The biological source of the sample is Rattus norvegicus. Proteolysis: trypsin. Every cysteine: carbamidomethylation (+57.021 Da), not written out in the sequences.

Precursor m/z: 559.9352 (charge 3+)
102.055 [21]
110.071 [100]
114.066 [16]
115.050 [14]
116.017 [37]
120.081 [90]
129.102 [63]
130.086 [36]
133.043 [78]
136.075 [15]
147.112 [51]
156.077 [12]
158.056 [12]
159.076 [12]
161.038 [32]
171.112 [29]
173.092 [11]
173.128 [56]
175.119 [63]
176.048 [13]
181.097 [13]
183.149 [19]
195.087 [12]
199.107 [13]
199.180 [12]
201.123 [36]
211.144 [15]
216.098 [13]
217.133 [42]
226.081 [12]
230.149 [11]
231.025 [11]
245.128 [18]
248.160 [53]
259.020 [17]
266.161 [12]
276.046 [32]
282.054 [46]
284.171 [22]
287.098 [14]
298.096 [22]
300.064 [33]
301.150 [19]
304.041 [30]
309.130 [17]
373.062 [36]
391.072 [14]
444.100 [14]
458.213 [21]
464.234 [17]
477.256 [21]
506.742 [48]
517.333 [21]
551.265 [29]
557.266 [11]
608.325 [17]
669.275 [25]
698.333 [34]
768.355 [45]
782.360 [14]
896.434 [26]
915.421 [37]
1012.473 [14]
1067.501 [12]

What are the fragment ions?
110.071 H immonium
120.081 F immonium
133.043 C(cam) immonium
129.102 y1-18
173.128 a2
248.160 y2
147.112 y1
201.123 b2
130.086 y1-17
698.333 y6
551.265 y5
896.434 y8
102.055 E immonium
464.234 y4
309.130 internal-HGN
782.360 b7
1067.501 y10
230.149 y2-18

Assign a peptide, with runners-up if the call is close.
* ISLCHGNPTFSSETK, probability 0.99

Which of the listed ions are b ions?
b2 and b7.

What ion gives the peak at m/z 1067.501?
It is y10 at m/z 1067.501: the last 10 residues (GNPTFSSETK), charge 1+.

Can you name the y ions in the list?
y1, y2, y4, y5, y6, y8 and y10.